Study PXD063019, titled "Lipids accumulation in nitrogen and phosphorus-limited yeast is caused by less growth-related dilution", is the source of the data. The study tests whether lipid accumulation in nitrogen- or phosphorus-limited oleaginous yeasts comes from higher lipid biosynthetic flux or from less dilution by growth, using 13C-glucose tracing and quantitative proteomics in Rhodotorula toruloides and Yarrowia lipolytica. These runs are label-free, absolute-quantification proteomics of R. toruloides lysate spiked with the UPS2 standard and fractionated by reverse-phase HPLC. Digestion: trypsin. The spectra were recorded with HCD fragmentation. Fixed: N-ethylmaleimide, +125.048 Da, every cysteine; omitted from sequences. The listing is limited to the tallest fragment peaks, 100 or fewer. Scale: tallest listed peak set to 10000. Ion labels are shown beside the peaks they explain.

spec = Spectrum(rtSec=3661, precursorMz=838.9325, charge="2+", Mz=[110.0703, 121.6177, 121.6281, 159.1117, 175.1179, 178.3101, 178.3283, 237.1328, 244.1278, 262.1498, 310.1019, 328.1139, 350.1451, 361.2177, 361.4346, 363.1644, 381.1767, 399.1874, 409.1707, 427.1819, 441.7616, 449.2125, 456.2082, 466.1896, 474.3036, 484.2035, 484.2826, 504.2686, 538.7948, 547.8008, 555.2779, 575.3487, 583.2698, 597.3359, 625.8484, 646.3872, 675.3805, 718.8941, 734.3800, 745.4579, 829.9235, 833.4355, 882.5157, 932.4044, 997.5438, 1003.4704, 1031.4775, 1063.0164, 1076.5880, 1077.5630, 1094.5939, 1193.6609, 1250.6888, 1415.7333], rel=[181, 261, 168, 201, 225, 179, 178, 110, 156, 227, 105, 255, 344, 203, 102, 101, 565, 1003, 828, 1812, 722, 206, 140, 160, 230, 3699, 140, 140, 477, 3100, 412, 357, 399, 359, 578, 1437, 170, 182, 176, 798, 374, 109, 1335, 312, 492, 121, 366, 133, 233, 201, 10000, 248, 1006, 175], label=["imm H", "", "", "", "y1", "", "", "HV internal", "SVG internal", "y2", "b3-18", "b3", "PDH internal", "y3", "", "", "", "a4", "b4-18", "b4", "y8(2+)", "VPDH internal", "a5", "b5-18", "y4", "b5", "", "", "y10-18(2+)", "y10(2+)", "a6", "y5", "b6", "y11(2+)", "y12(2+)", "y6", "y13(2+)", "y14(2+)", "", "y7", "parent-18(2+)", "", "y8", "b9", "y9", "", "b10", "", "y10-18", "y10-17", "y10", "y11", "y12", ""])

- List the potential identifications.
  [Gln->pyro-Glu]-QESVGVPDHVATLVSR
Est. probability: 0.99

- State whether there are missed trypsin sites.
  Zero missed sites.

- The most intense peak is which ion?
  m/z 1094.5939 is identified as y10, representing the last 10 residues (PDHVATLVSR), charge 1+.